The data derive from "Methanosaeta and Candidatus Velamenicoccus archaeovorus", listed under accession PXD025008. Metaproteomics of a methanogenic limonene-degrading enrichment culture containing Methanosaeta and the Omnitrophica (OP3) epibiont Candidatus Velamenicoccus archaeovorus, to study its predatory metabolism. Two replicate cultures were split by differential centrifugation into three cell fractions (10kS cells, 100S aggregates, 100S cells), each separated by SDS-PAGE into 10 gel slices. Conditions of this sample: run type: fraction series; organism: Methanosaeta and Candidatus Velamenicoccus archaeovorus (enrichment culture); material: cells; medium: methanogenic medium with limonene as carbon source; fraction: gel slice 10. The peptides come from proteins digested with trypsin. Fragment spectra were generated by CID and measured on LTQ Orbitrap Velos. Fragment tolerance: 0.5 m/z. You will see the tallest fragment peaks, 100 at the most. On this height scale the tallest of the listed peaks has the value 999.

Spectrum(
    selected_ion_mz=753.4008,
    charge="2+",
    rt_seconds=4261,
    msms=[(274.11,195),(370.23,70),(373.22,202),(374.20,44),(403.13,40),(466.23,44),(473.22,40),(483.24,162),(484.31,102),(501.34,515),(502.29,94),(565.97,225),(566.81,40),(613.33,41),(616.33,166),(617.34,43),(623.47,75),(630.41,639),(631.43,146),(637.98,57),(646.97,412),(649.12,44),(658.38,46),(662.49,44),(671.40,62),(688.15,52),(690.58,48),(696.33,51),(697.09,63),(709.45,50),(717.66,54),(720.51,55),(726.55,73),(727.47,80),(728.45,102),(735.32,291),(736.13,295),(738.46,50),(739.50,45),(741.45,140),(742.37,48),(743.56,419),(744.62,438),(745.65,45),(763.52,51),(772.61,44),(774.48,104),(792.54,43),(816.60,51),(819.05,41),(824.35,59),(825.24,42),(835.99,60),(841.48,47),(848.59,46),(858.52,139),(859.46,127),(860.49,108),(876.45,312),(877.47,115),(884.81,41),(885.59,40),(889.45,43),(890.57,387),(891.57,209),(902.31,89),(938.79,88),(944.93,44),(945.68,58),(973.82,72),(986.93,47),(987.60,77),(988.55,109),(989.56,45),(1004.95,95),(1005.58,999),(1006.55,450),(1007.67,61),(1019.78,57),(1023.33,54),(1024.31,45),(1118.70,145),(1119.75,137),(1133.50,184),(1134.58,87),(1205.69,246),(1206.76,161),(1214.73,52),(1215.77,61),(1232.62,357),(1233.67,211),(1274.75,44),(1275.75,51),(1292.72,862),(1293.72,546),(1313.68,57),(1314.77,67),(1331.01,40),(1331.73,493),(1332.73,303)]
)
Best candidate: NVSSLDFLEQVVR (prob. 0.99)
Calculated mass: 1504.7886 Da; Precursor error: -1.0 ppm; Backbone bonds with an ion: 10 of 12; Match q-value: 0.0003; Residues the ladder does not order: N1-V2, E9-Q10
What each peak is:
1005.58 → y8
1292.72 → y11
630.41 → y5
1293.72 → y11 isotope
501.34 → y4 or b5
1331.73 → b12
1006.55 → y8 isotope
744.62 → precursor-18^2
743.56 → y6
646.97 → y11^2
890.57 → y7
1232.62 → b11
876.45 → b8
1332.73 → b12 isotope
1205.69 → y10
1233.67 → b11 isotope
891.57 → y7 isotope
373.22 → y3
274.11 → y2
1133.50 → b10
616.33 → b6
483.24 → b5-18
1206.76 → y10 isotope
631.43 → y5 isotope
1118.70 → y9
858.52 → b8-18
877.47 → b8 isotope
988.55 → b9-17 or y8-17
1134.58 → b10 isotope
726.55 → y6-17
370.23 → b4-18
1314.77 → b12-17
1313.68 → b12-18
1214.73 → b11-18
1275.75 → y11-17
763.52 → b7
1274.75 → y11-18
374.20 → y3 isotope
617.34 → b6 isotope
613.33 → y5-17
473.22 → a5